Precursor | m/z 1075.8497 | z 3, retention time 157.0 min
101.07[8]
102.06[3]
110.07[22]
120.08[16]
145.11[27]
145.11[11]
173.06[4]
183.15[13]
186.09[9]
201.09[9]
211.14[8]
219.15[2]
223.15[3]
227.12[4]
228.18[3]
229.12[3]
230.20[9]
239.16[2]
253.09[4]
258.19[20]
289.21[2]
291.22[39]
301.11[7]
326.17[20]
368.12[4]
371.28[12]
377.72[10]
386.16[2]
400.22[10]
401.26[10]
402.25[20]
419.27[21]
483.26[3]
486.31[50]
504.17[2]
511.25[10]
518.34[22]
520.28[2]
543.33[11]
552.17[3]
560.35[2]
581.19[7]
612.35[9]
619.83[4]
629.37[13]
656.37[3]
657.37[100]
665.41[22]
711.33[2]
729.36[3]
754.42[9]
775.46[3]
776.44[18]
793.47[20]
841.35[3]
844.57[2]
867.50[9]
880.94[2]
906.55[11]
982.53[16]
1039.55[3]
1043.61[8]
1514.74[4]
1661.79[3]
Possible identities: {"[+144.1021]-LLDGNPLDGQAEVFGS[+79.9663]DDDHIQFVQK[+144.1021]": "confident"}
Mods: an iTRAQ 4-plex tag on the N-terminus, phosphorylation on S16 and an iTRAQ 4-plex tag on K26 | Monoisotopic mass: 3224.5271 Da | Mass error: +0.1 ppm | Cleavages seen: 16 of 25 | From protein: Influenza virus NS1A-binding protein homolog (Ivns1abp, Q920Q8) | Organism: Mus musculus
Annotation:
m/z 101.07: imm. Q
m/z 102.06: imm. E
m/z 110.07: imm. H
m/z 120.08: imm. F
m/z 145.11: tag ion
m/z 173.06: int(DG)
m/z 183.15: int(PL-CO)
m/z 186.09: int(GQ)
m/z 201.09: int(AE)
m/z 211.14: int(PL)
m/z 229.12: int(LD)
m/z 230.20: a1+
m/z 253.09: int(DH)
m/z 258.19: b1+
m/z 291.22: y1+
m/z 301.11: int(DGQ)
m/z 326.17: int(PLD)
m/z 368.12: int(DDH)
m/z 371.28: b2+
m/z 401.26: y2-H2O+
m/z 402.25: y2-NH3+
m/z 419.27: y2+
m/z 486.31: b3+
m/z 511.25: int(PLDGQ)
m/z 518.34: y3+
m/z 543.33: b4+
m/z 629.37: a5+
m/z 657.37: b5+
m/z 665.41: y4+
m/z 729.36: y11-H3PO4++
m/z 754.42: b6+
m/z 776.44: y5-NH3+
m/z 793.47: y5+
m/z 867.50: b7+
m/z 880.94: y14-H3PO4++
m/z 906.55: y6+
m/z 982.53: b8+
m/z 1039.55: b9+
m/z 1043.61: y7+
m/z 1514.74: y12-H3PO4+
m/z 1661.79: y13-H3PO4+

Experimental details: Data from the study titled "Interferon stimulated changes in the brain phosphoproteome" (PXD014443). Taxon: Mus musculus. The sample: material: primary astrocytes; extract: singly phosphorylated peptides; fraction: 2. The enzyme used for digestion was trypsin. These spectra were measured on Q Exactive.